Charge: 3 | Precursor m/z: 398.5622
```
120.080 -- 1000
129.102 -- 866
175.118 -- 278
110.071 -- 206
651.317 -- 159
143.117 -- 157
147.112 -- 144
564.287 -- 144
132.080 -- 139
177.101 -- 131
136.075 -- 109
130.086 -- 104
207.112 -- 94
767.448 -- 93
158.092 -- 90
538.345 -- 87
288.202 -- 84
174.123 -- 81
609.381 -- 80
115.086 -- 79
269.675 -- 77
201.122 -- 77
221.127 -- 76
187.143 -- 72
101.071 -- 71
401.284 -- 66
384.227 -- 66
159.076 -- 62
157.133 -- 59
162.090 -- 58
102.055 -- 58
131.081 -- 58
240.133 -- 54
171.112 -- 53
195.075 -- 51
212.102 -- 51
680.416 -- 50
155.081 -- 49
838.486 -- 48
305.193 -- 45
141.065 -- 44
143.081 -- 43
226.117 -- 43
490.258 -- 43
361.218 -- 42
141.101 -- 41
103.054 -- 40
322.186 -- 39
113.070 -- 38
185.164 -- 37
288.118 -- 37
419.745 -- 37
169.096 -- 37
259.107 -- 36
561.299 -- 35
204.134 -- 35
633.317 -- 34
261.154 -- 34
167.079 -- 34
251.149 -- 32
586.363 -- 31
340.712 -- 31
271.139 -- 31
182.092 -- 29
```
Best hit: [+57.0215]-VQAASAAHLLR
Chance of being right: 75%
Observed mass: 1192.665 Da
Interpreted peaks:
101.07	imm(Q)
110.07	imm(H)
129.10	a1
158.09	y1-NH3
175.12	y1
269.68	y4++
271.14	int. QAA
288.20	y2
305.19	y5++
322.19	int. AHL
340.71	y6++
384.23	y7++
401.28	y3
419.75	y8++
538.35	y4
609.38	y5
680.42	y6
767.45	y7
838.49	y8

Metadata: Digestion protease: trypsin. Instrument = Q Exactive HF; fragmentation = HCD.